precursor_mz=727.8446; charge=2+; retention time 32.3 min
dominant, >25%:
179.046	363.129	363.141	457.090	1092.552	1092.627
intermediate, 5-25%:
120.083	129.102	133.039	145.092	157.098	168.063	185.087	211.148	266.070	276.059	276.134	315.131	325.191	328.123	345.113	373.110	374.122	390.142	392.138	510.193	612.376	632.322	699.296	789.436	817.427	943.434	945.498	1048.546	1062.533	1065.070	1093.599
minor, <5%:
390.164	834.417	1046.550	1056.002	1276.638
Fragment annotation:
* 179.05 = y1 +C[Carbamidomethyl]
* 266.07 = y2 +S
* 363.13 = y3 +P
* 510.19 = y4 +F
* 817.43 = b8
* 945.50 = b9 +Q
* 1092.55 = b10 +F
* 1276.64 = b12 +PS
* 345.11 = y3-H2O
* 789.44 = a8
* 120.08 = imm. F
* 133.04 = imm. C(cam)
Possible identities:
- KIASTC[Carbamidomethyl]GVQFPSC[Carbamidomethyl] [fairly high]
PTMs: carbamidomethylation on C6 and carbamidomethylation on C13
Elemental formula: C61H99N17O20S2
Precursor mass error: +3.6 ppm
Backbone bonds with an ion: 5 of 12
Organism: Vitis vinifera
Precursor neutral mass: 1453.675 Da
Residues whose order the peaks leave open: K1-V8

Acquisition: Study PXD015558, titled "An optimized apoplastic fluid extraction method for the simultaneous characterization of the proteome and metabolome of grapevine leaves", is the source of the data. Source organism: Vitis vinifera. Conditions of this sample: material: leaf apoplastic fluid; extract: apoplastic proteins, methanol/ammonium acetate precipitated, in-gel trypsin digest. Digestion was done with trypsin. Data acquired on TripleTOF 6600.